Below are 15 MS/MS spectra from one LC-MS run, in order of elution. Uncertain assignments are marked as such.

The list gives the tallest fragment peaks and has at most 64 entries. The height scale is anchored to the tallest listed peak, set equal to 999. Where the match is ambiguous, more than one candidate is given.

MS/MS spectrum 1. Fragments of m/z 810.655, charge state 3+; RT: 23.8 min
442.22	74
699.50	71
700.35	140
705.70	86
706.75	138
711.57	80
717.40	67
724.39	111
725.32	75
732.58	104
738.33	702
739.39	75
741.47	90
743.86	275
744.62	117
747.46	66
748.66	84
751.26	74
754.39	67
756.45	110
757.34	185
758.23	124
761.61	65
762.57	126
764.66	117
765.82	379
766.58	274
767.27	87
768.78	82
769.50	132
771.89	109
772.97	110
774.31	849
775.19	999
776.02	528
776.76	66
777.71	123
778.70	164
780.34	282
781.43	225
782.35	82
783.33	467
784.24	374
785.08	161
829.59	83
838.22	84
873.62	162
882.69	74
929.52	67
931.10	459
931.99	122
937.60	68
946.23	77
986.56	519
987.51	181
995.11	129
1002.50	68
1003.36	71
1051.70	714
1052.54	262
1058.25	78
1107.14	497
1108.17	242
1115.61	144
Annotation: none
Best match: not identified
Neutral mass: 2428.943 Da

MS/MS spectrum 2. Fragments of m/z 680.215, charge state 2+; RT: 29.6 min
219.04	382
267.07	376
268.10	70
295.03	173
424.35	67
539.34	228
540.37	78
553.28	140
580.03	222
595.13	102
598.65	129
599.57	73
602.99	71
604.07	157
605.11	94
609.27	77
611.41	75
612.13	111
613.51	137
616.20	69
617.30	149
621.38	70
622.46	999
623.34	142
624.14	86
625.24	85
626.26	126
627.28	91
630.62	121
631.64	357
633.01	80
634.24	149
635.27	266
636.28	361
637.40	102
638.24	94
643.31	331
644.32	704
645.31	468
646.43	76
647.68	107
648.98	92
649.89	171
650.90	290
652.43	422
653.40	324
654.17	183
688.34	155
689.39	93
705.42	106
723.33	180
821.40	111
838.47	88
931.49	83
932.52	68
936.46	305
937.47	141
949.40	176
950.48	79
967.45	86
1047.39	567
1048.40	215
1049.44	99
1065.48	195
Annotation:
ion	m/z
a2	267.07
precursor-H3PO4++	631.64
y6	936.46
b4	539.34
y7	1065.48
y5-H3PO4	723.33
b2	295.03
b5-H2O	688.34
y6 iso1	937.47
y3	553.28
y5	821.40
y6-H3PO4	838.47
y7-H3PO4	967.45
b4 iso1	540.37
b3	424.35
Best match: YMEDS(ph)TY(ph)YK
Estimated confidence: 35%
Lower-ranked matches: YMEDST(ph)Y(ph)YK 25%; YMEDST(ph)YY(ph)K 20%; YMEDS(ph)TYY(ph)K 15%
Source protein: Focal adhesion kinase 1 (PTK2, Q05397) | Neutral mass: 1358.415 Da

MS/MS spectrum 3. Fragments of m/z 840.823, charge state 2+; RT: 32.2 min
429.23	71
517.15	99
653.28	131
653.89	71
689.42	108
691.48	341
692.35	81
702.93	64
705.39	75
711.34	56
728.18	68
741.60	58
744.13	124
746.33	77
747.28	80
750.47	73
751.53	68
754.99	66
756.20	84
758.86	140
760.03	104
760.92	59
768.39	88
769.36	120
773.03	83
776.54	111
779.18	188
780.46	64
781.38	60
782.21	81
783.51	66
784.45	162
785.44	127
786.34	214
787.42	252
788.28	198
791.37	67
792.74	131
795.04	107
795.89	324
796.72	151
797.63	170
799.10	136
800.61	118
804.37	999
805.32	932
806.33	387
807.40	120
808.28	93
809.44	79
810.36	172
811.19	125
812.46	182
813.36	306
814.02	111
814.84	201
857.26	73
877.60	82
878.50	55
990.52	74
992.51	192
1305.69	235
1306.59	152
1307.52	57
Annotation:
ion	m/z
b7	804.37
y5	691.48
y11	1305.69
b7-H2O	786.34
y8	992.51
y11 iso1	1306.59
y11++	653.28
b6	689.42
y3	517.15
y7	877.60
y5 iso1	692.35
b9	990.52
y13-H2O++	750.47
y7 iso1	878.50
Best match: YPDPSEDADSSY(ph)VR
Estimated confidence: 80%
Lower-ranked matches: YPDPSEDADSS(ph)YVR 15%; YPDPSEDADS(ph)SYVR 5%
Source protein: Sprouty-related, EVH1 domain-containing protein 2 (SPRED2, Q7Z698) | Neutral mass: 1679.631 Da

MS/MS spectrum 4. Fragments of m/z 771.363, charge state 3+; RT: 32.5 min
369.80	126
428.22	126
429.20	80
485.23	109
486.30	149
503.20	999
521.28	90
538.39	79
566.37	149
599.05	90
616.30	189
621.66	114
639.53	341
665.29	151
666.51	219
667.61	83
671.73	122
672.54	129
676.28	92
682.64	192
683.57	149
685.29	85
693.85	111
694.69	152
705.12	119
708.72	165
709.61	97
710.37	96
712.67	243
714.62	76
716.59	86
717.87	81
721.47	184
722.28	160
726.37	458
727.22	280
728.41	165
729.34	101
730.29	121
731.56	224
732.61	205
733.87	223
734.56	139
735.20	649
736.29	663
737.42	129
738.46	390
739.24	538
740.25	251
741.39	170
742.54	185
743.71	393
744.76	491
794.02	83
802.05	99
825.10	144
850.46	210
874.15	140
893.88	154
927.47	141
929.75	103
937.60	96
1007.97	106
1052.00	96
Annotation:
ion	m/z
b14++	744.76
precursor-H3PO4+++	738.46
b8	850.46
b6	665.29
b5	566.37
y9-H3PO4	927.47
y16++	874.15
y4	428.22
b13++ or b19+++	693.85
b15++	802.05
a5	538.39
Best match: SLVHEVGKPPQDVTDDS(ph)PPSK
Estimated confidence: 90%
Modifications: phosphorylation on S17 | Source protein: Msx2-interacting protein (SPEN, Q96T58) | Neutral mass: 2311.067 Da

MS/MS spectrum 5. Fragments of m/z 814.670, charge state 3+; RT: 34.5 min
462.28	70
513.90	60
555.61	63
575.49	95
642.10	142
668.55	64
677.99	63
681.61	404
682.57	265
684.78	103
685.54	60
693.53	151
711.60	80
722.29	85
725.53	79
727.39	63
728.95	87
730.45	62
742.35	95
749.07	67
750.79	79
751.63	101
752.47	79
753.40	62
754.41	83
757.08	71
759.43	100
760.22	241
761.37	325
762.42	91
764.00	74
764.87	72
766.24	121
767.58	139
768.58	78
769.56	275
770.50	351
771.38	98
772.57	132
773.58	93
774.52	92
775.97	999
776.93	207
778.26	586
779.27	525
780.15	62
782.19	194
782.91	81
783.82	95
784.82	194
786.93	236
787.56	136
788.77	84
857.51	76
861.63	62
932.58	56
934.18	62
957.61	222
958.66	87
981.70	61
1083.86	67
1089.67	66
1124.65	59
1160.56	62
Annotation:
ion	m/z
y7	761.37
y9	957.61
precursor-H3PO4+++	782.19
y12++	642.10
y5	575.49
y7 iso1	762.42
y9 iso1	958.66
b14-H2O++	782.91
b7	857.51
y4	462.28
b10	1160.56
y10-H3PO4++	513.90
y10	1124.65
Best match: EM[+15.9949]EHNTVC[+58.0055]AAGTS[+79.9663]PVGEIGEEK
Estimated confidence: 80%
Neutral mass: 2440.988 Da

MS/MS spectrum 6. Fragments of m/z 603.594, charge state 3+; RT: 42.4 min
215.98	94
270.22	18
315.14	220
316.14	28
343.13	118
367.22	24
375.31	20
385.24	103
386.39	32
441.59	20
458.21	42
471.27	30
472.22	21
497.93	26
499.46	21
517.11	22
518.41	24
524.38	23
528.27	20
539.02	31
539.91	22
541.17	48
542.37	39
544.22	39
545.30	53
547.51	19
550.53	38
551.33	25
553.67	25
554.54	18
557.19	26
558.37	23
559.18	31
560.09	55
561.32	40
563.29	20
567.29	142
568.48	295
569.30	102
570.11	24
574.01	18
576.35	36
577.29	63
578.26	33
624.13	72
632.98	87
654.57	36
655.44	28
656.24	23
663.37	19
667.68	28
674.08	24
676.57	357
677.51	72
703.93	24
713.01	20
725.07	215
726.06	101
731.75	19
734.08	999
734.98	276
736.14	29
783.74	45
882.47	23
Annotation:
ion	m/z
y12++	734.08
y11++	676.57
y9++ or y5-NH3	568.48
a2	315.14
y12-H2O++	725.07
y5-H2O	567.29
b2	343.13
y3	385.24
a1	215.98
y10++	632.98
b4	545.30
b3	458.21
y3 iso1	386.39
y7++	471.27
Best match: Y(ph)VDSEGHLY(ph)TVPIR
Estimated confidence: 98%
Modifications: phosphorylation on Y1 and phosphorylation on Y9 | Source protein: Caveolin-1 (CAV1, Q03135) | Neutral mass: 1807.760 Da

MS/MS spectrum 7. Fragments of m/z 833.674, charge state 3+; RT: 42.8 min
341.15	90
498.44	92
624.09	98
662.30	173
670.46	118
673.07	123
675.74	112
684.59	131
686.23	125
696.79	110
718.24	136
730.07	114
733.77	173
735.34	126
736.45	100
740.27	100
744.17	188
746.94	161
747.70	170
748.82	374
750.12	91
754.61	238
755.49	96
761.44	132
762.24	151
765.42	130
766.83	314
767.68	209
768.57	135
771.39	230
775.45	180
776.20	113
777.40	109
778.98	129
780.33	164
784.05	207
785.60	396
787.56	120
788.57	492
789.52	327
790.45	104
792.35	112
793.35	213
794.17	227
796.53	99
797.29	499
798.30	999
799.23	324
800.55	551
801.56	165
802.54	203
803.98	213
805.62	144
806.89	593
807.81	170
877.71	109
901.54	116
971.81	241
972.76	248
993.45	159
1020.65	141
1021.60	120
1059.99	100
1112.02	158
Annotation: none
Best match: none found
Neutral mass: 2498.000 Da

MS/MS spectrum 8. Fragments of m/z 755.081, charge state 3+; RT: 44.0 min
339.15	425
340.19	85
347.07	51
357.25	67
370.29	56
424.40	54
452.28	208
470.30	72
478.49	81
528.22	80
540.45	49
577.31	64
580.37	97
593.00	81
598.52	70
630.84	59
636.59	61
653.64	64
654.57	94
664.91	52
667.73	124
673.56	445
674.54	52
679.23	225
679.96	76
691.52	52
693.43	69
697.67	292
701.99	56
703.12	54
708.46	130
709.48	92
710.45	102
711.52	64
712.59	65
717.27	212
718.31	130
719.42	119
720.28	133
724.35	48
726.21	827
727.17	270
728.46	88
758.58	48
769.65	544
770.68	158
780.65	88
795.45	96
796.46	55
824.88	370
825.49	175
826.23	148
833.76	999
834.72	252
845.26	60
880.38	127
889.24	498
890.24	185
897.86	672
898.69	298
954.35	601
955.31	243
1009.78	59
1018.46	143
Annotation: none
Best match: no confident match
Neutral mass: 2262.221 Da

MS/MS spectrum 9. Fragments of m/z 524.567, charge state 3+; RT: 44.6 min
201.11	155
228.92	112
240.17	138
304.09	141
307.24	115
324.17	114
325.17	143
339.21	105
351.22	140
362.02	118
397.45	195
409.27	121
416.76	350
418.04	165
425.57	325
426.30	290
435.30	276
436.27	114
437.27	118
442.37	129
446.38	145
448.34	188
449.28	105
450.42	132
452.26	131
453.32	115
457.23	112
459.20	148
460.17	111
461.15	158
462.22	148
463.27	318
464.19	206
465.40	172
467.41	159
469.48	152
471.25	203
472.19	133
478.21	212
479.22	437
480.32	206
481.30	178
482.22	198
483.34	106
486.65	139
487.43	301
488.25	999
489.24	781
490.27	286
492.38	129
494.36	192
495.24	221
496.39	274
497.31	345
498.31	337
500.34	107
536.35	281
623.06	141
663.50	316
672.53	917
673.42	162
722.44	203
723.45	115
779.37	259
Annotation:
ion	m/z
y11++	672.53
y6++	425.57
y4	536.35
y3	435.30
y5	779.37
b7	722.44
y7++	482.22
b8++	397.45
a2	201.11
y10++	623.06
y2	304.09
b7++	362.02
b7 iso1	723.45
Best match: DIVHSGLAY(ph)TMER
Estimated confidence: 99%
Modifications: phosphorylation on Y9 | Source protein: Glutamate dehydrogenase 1, mitochondrial (GLUD1, P00367) | Neutral mass: 1570.679 Da

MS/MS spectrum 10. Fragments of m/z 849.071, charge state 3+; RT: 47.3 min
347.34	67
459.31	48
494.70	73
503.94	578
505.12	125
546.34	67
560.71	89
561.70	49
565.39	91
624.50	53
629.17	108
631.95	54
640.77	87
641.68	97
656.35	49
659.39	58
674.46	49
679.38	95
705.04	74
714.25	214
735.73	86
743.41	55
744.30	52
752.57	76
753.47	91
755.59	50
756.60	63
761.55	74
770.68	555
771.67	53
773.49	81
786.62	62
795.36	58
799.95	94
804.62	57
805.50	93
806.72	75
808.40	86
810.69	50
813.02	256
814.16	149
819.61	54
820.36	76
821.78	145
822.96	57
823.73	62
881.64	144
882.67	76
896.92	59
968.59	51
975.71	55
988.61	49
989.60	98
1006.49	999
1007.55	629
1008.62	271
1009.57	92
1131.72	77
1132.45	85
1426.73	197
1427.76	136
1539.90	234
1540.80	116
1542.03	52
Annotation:
ion	m/z
y9	1006.49
y9 iso1	1007.55
y9++	503.94
b14++	770.68
b14	1539.90
b13++	714.25
b13	1426.73
b9	881.64
b13 iso1	1427.76
b14 iso1	1540.80
y6	679.38
b8	753.47
y5	565.39
b12-H2O++	640.77
y7	808.40
y20++	1131.72
b9 iso1	882.67
b14-H2O++	761.55
b13-H2O++	705.04
y3	347.34
y15++	896.92
y11++	624.50
b10	968.59
Best match: VLAPASTLQSSY(ph)QIPTENSMTAR
Estimated confidence: 80%
Lower-ranked matches: VLAPASTLQSS(ph)YQIPTENSMTAR 15%
Source protein: Desmoglein-2 (DSG2, Q14126) | Neutral mass: 2544.191 Da

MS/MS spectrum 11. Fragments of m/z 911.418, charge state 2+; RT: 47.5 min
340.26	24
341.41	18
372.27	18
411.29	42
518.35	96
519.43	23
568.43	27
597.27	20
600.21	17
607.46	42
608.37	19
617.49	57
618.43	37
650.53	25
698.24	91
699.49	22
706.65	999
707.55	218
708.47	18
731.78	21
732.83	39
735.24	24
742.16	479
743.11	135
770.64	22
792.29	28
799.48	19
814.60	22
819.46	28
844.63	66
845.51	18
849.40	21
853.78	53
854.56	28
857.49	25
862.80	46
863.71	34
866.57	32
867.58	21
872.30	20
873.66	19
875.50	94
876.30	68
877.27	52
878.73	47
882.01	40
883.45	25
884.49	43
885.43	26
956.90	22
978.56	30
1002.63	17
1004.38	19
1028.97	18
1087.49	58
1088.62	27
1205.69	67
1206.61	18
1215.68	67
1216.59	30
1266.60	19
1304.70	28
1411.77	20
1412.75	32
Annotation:
ion	m/z
y11++	706.65
y12++	742.16
y4	518.35
b10	1205.69
y9	1215.68
y7	844.63
y5	617.49
b4	411.29
b6	607.46
y9 iso1	1216.59
b8	978.56
b11	1304.70
b3	340.26
y4 iso1	519.43
b6 iso1	608.37
b10 iso1	1206.61
y7 iso1	845.51
Best match: (pyro)-QEVAPVQY(ph)NIVEQNK
Estimated confidence: 98%
Modifications: cyclisation to pyroglutamate on the N-terminus and phosphorylation on Y8 | Source protein: Roundabout homolog 1 (ROBO1, Q9Y6N7) | Neutral mass: 1820.821 Da

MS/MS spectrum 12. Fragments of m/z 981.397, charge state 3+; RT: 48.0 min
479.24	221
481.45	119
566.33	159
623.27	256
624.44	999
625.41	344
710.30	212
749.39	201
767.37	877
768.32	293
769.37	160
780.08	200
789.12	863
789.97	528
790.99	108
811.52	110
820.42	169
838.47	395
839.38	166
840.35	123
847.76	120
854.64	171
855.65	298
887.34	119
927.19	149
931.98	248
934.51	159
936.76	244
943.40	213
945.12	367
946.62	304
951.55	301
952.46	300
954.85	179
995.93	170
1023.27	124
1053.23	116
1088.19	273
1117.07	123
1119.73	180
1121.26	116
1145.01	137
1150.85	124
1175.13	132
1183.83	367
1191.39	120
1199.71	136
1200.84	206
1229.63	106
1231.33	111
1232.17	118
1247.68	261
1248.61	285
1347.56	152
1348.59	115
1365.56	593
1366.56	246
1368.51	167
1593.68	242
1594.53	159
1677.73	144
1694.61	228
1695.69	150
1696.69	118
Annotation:
ion	m/z
y6	624.44
y17++	789.12
b13	1365.56
y24++	1183.83
y6 iso1	625.41
b19-H2O++	951.55
y10	952.46
y8	768.32
y14	1248.61
b22++	1088.19
b13 iso1	1366.56
b15	1593.68
b16	1694.61
b20++ or y20-H2O++	995.93
y9	839.38
y8 iso1	769.37
b10	934.51
b15 iso1	1594.53
b13-H2O	1347.56
b16 iso1	1695.69
y24-H2O++	1175.13
b16++	847.76
b17-H2O++	887.34
b13-H2O iso1	1348.59
Best match: SSSSNLGADDGY[+79.9663]MPMTPGAALAGSGSGSC[+58.0055]R
Estimated confidence: 70%
Neutral mass: 2941.169 Da

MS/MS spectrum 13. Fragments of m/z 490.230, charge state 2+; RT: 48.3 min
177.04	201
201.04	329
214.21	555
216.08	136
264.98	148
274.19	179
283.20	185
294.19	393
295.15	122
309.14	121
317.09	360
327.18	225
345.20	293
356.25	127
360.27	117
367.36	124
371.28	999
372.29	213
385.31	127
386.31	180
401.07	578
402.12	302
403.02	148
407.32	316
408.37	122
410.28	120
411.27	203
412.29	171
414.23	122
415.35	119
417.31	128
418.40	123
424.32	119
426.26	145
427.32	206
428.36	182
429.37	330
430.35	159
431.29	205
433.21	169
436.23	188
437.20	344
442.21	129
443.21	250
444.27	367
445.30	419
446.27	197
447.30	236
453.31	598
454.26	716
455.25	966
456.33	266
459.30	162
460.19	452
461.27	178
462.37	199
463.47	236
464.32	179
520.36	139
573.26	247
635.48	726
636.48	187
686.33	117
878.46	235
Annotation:
ion	m/z
y5	635.48
b3	460.19
y2	294.19
a2	317.09
y3	407.32
b2	345.20
b4	573.26
y6	878.46
b2-H2O	327.18
y5 iso1	636.48
b3 iso1	461.27
y4	520.36
b3-H2O	442.21
y3 iso1	408.37
b5	686.33
Best match: TY(ph)DLLFK
Estimated confidence: 99%
Modifications: phosphorylation on Y2 | Source protein: Ras-related protein Rab-10 (RAB10, P61026) | Neutral mass: 978.445 Da

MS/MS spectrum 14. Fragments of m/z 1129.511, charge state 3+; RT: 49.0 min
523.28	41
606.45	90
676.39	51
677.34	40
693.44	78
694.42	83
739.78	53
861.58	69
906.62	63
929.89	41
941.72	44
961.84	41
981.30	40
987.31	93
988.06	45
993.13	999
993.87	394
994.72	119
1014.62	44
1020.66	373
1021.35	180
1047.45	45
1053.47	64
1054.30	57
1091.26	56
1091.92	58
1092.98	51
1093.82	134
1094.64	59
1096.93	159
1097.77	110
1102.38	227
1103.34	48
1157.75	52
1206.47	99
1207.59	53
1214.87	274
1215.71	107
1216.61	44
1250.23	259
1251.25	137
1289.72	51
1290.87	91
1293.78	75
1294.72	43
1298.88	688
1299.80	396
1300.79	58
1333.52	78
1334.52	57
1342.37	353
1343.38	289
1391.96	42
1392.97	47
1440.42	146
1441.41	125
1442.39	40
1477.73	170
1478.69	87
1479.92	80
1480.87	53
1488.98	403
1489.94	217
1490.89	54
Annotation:
ion	m/z
y27+++	993.13
y23++	1298.88
y27++	1488.98
y28-H3PO4+++	1020.66
y24++	1342.37
y21++	1214.87
y22++	1250.23
y19++	1102.38
y13	1477.73
precursor-H3PO4+++	1096.93
y26++	1440.42
y10	1206.47
b6-H3PO4	606.45
y13 iso1	1478.69
b7-H3PO4	693.44
b9-H3PO4	861.58
b17-H3PO4++	906.62
y10 iso1	1207.59
y5	523.28
Best match: TQT(ph)PPVSPAPQPTEERLPSSPVY(ph)EDAASFK
Estimated confidence: 55%
Lower-ranked matches: T(ph)QTPPVSPAPQPTEERLPSSPVY(ph)EDAASFK 25%
Source protein: Src substrate cortactin (CTTN, Q14247) | Neutral mass: 3385.511 Da

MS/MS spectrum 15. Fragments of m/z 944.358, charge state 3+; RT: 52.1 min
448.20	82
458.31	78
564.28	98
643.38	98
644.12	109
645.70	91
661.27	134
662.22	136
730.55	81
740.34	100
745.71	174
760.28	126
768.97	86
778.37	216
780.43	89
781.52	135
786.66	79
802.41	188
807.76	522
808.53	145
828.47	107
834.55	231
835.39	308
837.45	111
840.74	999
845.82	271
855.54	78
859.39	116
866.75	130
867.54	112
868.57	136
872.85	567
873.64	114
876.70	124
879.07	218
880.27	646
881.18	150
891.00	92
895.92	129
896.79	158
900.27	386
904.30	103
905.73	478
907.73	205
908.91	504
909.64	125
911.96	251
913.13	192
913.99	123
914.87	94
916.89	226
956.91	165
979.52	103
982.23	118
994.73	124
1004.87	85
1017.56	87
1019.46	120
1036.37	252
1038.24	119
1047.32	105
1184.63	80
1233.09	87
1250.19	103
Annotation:
ion	m/z
b15++	807.76
precursor-H3PO4+++	911.96
y18++	916.89
y14++	745.71
b9-H2O or y19++	1038.24
y9	979.52
y8-H3PO4	780.43
y22-H3PO4+++	786.66
Best match: GM[+15.9949]ATC[+58.0055]FAY[+79.9663]GQTGSGKTHTMGGDFS[+79.9663]GK
Estimated confidence: 20%
Lower-ranked matches: GM[+15.9949]ATC[+58.0055]FAY[+79.9663]GQTGS[+79.9663]GKTHTMGGDFSGK 10%; GM[+15.9949]ATC[+58.0055]FAY[+79.9663]GQTGSGKTHT[+79.9663]MGGDFSGK 10%
Neutral mass: 2830.052 Da

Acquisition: Derived from Homo sapiens. The study identifies direct substrates of the tyrosine phosphatase SHP2 (PTPN11) by combining three phosphoproteomic experiments in SHP2-knockout HEK293 cells re-expressing wild-type or substrate-trapping (C459S/D425A) SHP2 after EGF stimulation. The experiments are pull-down of the trapping mutant complex, global phosphotyrosine profiling, and an in vitro dephosphorylation assay of vanadate-released trapped substrates. DOK1 pull-downs were used for validation. Experimental condition: strain: HEK293 SHP2 knockout; material: cells; genotype: SHP2 C459S/D425A substrate-trapping mutant; treatment: EGF; extract: global, PT66 phosphotyrosine antibody and PolyMAC enrichment. Protein cleavage by trypsin. Note that the data were acquired on LTQ Orbitrap Velos with CID fragmentation. Fragments were measured at unit resolution, so match them within 0.5 m/z.